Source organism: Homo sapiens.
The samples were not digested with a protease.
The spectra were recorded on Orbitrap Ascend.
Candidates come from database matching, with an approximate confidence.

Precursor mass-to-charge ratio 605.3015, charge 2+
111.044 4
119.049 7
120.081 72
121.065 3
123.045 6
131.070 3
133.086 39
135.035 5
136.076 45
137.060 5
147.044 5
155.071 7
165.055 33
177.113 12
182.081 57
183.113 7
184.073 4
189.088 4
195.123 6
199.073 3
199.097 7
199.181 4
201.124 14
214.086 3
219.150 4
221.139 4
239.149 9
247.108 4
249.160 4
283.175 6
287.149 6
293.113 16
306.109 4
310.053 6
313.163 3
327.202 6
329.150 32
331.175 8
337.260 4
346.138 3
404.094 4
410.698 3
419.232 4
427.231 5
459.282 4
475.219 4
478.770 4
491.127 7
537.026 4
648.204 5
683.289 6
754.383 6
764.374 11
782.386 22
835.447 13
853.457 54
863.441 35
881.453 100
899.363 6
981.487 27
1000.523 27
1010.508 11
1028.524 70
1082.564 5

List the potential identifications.
EVFRSYVFY
Estimated confidence: 95%
Lower-ranked matches: none in contention

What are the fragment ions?
120.081  imm(F)
136.076  imm(Y)
182.081  y1
201.124  a2
329.150  y2
764.374  b6-18
782.386  b6
853.457  a7
863.441  b7-18
881.453  b7
981.487  y7
1000.523  a8
1010.508  b8-18
1028.524  b8

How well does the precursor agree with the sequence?
From the calculated m/z, 605.3006, an error of +1.5 ppm follows.

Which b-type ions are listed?
b6, b7 and b8.